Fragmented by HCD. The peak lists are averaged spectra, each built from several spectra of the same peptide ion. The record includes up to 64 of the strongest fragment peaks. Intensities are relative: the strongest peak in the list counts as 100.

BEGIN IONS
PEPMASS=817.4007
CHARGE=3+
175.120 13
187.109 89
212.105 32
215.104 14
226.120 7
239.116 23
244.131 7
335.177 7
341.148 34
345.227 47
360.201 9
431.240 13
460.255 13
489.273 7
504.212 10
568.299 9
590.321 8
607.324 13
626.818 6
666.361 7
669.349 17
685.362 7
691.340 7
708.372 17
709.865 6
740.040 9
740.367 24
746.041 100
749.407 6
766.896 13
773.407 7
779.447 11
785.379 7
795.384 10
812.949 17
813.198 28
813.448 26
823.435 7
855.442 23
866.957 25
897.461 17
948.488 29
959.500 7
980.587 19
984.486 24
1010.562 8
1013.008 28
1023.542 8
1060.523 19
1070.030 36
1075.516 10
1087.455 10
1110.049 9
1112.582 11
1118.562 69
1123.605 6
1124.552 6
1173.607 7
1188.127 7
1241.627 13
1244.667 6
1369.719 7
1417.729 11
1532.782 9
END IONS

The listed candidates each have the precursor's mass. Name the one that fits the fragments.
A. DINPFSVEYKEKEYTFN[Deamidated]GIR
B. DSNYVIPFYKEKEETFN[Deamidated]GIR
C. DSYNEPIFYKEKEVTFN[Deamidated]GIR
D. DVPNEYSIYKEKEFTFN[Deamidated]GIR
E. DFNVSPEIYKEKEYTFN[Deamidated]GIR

D (DVPNEYSIYKEKEFTFN[Deamidated]GIR). The b and y ion matches total 6 for A, 6 for B, 6 for C, 20 for D and 5 for E.

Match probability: 0.99
What each peak is: y18+++ at 746.041 | a2 at 187.109 | y18++ at 1118.562 | y3 at 345.227 | y17++ at 1070.030 | int PNE at 341.148 | int PN at 212.105 | y15++ at 948.488 | y16++ at 1013.008 | y14++ at 866.957 | y8 at 984.486 | y7 at 855.442 | y6 at 708.372 | b2 at 215.104 | y4 at 460.255 | y5 at 607.324 | y10 at 1241.627 | y1 at 175.120 | y12++ at 766.896 | y9 at 1112.582 | int PNEY at 504.212 | y18-NH3++ at 1110.049 | y12 at 1532.782 | y13++ at 823.435 | y6-NH3 at 691.340 | y11 at 1369.719 | y11++ at 685.362